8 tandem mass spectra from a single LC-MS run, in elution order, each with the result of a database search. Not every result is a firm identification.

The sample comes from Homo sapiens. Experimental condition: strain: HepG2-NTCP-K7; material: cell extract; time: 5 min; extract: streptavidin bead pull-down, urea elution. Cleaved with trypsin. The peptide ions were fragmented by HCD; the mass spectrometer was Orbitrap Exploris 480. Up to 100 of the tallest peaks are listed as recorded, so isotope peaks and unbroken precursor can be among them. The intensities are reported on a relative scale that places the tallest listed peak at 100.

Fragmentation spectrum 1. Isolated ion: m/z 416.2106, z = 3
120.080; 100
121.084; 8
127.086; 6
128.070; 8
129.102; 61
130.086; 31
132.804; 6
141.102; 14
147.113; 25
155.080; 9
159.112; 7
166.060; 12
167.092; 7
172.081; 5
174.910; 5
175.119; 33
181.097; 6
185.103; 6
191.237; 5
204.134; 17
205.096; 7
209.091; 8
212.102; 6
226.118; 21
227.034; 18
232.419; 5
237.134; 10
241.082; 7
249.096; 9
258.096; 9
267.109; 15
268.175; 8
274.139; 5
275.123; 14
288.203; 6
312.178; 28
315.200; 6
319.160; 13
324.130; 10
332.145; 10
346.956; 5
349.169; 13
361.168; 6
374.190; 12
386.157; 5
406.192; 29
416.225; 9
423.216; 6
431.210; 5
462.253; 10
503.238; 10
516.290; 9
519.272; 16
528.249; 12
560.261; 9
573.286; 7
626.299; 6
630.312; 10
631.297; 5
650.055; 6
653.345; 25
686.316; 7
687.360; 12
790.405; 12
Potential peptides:
* VHH[+57.0215]EPQLSDK, 40%
* [+57.0215]-VHHEPQLSDK, 15%
* VHHE[+57.0215]PQLSDK, 5%
* VH[+57.0215]HEPQLSDK, 5%
Observed mass: 1245.610 Da
Interpreted peaks (top candidate): y1-H2O+ 129.10, y1-NH3+ 130.09, y1+ 147.11, b2+ 237.13, y3-NH3+ 332.15, y3+ 349.17, b3+ 431.21, y4+ 462.25, b4+ 560.26, y5-NH3+ 573.29, y6+ 687.36

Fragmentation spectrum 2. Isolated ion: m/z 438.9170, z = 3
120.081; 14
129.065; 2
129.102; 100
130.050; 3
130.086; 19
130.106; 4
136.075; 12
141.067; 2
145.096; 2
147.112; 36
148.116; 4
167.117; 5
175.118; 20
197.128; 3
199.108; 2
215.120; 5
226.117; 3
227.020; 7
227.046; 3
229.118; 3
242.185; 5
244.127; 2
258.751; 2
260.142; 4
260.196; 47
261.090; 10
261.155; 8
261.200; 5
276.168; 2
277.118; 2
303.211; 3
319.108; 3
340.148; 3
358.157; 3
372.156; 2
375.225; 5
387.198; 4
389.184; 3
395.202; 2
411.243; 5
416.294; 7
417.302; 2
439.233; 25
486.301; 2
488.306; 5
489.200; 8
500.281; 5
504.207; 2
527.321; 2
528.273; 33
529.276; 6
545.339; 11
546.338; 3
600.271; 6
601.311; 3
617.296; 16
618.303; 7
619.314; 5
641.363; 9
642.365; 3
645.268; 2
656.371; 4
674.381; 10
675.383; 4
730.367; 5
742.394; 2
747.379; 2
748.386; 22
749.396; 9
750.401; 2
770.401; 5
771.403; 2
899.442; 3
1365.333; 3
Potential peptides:
* LREEIEELKR, 90%
Observed mass: 1313.729 Da | Order not shown by the fragments: L1-E4
Interpreted peaks: y1+ 175.12, y2+ 303.21, y3+ 416.29, a4+ 500.28, y4-H2O+ 527.32, b4+ 528.27, b4+ isotope 529.28, y4+ 545.34, y4+ isotope 546.34, b5+ 641.36, b5+ isotope 642.37, y5-H2O+ 656.37, y5+ 674.38, y5+ isotope 675.38, b6+ 770.40, b6+ isotope 771.40, b7+ 899.44

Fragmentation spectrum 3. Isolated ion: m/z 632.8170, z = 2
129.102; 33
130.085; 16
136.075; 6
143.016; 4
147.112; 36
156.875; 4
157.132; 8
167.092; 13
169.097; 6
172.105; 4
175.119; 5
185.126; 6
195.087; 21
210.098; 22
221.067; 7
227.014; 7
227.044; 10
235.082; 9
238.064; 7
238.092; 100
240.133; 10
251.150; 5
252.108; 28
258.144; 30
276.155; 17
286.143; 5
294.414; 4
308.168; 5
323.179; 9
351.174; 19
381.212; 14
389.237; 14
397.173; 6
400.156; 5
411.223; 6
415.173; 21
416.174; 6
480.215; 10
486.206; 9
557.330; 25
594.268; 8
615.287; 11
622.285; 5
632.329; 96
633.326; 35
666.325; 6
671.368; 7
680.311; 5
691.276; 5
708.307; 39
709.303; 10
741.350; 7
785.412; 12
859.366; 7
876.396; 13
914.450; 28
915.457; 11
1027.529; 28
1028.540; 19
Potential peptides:
* [+43.0058]-GHLENNPALEK, 90%
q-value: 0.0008 | Observed mass: 1263.619 Da | Order not shown by the fragments: G1-H2, P7-A8
Interpreted peaks: y1-H2O+ 129.10, y1-NH3+ 130.09, y1+ 147.11, internal-AL-CO 157.13, internal-PA 169.10, internal-AL 185.13, a2+ 210.10, b2+ 238.09, internal-HL 251.15, y2-H2O+ 258.14, y2+ 276.16, a3+ 323.18, b3+ 351.17, y3+ 389.24, internal-PALE 411.22, b4+ 480.22, y5+ 557.33, b5+ 594.27, y6+ 671.37, a6+ 680.31, b6-NH3+ 691.28, b6+ 708.31, y7+ 785.41, b8-NH3+ 859.37, b8+ 876.40, y8+ 914.45, y8+ isotope 915.46, y9+ 1027.53, y9+ isotope 1028.54

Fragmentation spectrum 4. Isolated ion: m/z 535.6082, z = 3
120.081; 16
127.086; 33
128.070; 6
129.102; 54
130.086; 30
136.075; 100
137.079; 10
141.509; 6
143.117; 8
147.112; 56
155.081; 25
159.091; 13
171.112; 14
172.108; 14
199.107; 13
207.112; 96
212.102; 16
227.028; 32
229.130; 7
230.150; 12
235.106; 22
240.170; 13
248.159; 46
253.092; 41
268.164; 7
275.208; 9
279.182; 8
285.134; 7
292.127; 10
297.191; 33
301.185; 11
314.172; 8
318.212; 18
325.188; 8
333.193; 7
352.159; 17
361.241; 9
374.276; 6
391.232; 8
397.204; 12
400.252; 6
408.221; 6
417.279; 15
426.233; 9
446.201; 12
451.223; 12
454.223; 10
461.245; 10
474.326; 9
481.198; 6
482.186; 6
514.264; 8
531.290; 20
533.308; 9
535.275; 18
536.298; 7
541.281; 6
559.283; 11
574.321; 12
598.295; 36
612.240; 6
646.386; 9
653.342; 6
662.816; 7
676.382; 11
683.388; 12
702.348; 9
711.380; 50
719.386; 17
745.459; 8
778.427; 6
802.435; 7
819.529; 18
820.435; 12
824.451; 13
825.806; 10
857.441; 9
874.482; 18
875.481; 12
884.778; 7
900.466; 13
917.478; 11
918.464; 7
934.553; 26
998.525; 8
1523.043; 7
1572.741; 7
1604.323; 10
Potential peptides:
* AYGPGIEPTGNMVK[+43.0058]K, 90%
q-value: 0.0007 | Observed mass: 1603.803 Da | Order not shown by the fragments: A1-Y2, P4-G5, G10-M12
Interpreted peaks: y1-H2O+ 129.10, y1-NH3+ 130.09, immonium Y 136.08, immonium Y isotope 137.08, y1+ 147.11, a2+ 207.11, internal-GPG 212.10, b2+ 235.11, internal-PGI 268.16, b3+ 292.13, y2-NH3+ 301.19, y2+ 318.21, internal-PGIE 397.20, y3-NH3+ 400.25, y3+ 417.28, b5+ 446.20, y4-NH3+ 531.29, b6-H2O+ 541.28, b6+ 559.28, y6-NH3+ 702.35, y6+ 719.39, y7+ 820.44, y8-NH3+ 900.47, y8+ 917.48

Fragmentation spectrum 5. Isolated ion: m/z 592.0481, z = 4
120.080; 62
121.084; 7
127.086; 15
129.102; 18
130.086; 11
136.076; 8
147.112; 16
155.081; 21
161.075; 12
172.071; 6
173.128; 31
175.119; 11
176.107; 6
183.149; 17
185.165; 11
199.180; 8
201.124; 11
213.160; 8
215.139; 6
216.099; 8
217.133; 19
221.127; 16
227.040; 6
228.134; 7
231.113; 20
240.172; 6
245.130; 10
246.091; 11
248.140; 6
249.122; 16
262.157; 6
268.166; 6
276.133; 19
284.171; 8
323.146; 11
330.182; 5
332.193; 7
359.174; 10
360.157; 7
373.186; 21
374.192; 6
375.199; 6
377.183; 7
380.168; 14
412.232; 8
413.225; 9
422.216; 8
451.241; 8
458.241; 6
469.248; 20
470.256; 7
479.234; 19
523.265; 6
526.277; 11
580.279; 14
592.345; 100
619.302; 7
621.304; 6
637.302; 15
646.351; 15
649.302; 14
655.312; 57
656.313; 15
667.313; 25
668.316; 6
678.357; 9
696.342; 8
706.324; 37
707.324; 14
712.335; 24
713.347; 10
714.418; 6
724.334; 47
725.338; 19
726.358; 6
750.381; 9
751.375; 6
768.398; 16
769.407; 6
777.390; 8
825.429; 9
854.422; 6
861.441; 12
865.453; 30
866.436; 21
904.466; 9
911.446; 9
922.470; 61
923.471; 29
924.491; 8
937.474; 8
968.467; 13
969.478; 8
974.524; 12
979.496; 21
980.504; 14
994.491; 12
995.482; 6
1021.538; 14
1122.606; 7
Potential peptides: no reliable match
Observed mass: 2364.163 Da

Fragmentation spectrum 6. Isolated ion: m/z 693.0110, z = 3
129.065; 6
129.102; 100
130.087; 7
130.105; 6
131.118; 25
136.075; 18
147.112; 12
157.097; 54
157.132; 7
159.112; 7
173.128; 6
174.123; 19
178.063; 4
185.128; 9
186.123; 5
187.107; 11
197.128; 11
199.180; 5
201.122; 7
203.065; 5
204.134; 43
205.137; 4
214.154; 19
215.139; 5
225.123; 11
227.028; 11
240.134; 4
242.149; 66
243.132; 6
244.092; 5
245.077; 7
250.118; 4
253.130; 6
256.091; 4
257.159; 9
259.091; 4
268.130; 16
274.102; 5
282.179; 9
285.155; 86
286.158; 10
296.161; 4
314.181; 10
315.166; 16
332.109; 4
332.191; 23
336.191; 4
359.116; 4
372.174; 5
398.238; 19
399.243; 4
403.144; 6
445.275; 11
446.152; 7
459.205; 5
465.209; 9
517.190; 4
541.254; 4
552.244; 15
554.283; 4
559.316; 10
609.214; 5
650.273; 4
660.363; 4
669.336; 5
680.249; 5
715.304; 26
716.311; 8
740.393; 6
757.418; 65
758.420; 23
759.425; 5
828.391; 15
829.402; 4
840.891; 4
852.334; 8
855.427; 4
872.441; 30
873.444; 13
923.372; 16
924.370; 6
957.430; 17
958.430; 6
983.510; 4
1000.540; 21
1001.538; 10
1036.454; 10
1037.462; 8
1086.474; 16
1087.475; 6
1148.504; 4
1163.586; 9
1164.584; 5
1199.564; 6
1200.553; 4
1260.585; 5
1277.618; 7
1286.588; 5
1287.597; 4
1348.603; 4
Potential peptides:
* [+43.0058]-LQIASDENYKDPTNLQGK, 90%
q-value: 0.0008 | Observed mass: 2076.011 Da | Order not shown by the fragments: A4-Y9
Interpreted peaks: a1+ 129.10, y1-NH3+ 130.09, a1+ isotope 130.11, immonium Y 136.08, y1+ 147.11, b1+ 157.10, internal-IA-CO 157.13, internal-IA 185.13, y2-H2O+ 186.12, y2-NH3+ 187.11, internal-SD 203.07, y2+ 204.13, y2+ isotope 205.14, internal-QI-CO 214.15, internal-QI 242.15, internal-EN 244.09, internal-DE 245.08, internal-ASD-H2O 256.09, a2+ 257.16, b2-NH3+ 268.13, internal-ASD 274.10, b2+ 285.16, b2+ isotope 286.16, y3-H2O+ 314.18, y3-NH3+ 315.17, internal-SDE 332.11, y3+ 332.19, internal-DEN 359.12, b3+ 398.24, b3+ isotope 399.24, internal-ASDE 403.14, y4+ 445.28, internal-SDEN 446.15, y5+ 559.32, y6+ 660.36, y7-NH3+ 740.39, y7+ 757.42, y7+ isotope 758.42, y7+ 2nd isotope 759.43, y8+ 872.44, y8+ isotope 873.44, y9-NH3+ 983.51, y9+ 1000.54, y9+ isotope 1001.54

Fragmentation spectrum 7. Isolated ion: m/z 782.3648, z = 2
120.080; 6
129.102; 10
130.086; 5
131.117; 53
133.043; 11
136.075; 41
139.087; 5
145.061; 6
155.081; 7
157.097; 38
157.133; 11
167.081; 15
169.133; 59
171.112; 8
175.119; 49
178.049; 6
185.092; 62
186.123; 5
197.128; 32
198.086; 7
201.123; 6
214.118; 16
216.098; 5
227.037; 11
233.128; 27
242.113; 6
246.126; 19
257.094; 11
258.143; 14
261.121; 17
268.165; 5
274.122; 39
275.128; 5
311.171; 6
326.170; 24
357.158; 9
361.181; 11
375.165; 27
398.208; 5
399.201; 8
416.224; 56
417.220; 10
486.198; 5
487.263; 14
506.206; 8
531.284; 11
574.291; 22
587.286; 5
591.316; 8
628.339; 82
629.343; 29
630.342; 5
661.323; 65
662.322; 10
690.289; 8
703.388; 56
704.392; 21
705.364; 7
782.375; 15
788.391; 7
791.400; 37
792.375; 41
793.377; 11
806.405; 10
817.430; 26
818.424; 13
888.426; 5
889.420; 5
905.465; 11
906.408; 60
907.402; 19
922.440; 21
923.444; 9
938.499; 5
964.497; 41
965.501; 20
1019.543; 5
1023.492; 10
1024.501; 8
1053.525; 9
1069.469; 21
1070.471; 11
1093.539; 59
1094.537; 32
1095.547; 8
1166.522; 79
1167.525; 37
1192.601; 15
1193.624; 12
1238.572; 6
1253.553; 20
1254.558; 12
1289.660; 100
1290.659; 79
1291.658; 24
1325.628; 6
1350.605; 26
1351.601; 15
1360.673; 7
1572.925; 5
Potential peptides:
* [+43.0058]-GLPSPYNMSSAPGSR, 85%
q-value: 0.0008 | Observed mass: 1562.715 Da | Order not shown by the fragments: G1-L2, N7-M8, P12-S14
Interpreted peaks: immonium Y 136.08, y1+ 175.12, a2+ 186.12, b2+ 214.12, internal-PGS 242.11, b3+ 311.17, internal-PYN 375.17, y4-NH3+ 399.20, y4+ 416.22, y5+ 487.26, internal-PYNM 506.21, y6+ 574.29, y7+ 661.32, y7+ isotope 662.32, internal-PSPYNM 690.29, y9+ 906.41, y10+ 1069.47, y10+ isotope 1070.47, y11+ 1166.52, y11+ isotope 1167.53, y12+ 1253.55, y12+ isotope 1254.56, y13+ 1350.61, y13+ isotope 1351.60

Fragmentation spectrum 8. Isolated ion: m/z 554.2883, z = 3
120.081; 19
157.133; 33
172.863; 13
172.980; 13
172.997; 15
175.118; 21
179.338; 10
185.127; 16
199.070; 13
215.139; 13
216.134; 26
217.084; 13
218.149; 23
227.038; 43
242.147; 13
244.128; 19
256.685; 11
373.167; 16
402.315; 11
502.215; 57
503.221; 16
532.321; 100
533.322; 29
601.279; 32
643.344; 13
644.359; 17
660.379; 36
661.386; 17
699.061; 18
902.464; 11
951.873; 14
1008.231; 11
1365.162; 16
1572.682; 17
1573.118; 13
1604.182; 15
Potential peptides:
* [+57.0215]-SVEEVASEIQPFLR, 75%
Observed mass: 1659.843 Da
Interpreted peaks: immonium F 120.08, y1+ 175.12, a2+ 216.13, internal-IQ 242.15, b2+ 244.13, b3+ 373.17, b4+ 502.22, b4+ isotope 503.22, y4+ 532.32, y4+ isotope 533.32, b5+ 601.28, y5+ 660.38, y5+ isotope 661.39